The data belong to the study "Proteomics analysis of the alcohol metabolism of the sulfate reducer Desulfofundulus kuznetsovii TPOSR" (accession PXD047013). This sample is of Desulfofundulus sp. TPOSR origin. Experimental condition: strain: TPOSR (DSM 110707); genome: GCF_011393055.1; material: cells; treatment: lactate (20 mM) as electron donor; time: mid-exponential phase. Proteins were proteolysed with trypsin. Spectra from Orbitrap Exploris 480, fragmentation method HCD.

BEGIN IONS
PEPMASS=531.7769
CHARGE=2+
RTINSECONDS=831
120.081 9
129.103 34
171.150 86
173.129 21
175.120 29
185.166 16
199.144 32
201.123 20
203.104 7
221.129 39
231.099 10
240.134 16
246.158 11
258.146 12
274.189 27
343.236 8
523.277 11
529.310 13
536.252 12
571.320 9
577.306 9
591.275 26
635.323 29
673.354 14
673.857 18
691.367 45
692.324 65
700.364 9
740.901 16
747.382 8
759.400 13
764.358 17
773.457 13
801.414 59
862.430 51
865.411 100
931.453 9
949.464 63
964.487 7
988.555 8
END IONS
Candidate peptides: {"ISGLTSEEAR": "99%"}
Mods: none
Chemical formula: C43H75N13O18
Backbone bonds with an ion: 7 of 9
Precursor neutral mass: 1061.539 Da
Annotated peaks:
692.324 y6
949.464 y9
862.430 y8
175.120 y1
591.275 y5
173.129 a2
201.123 b2
240.134 b3-18
258.146 b3
246.158 y2
931.453 y9-18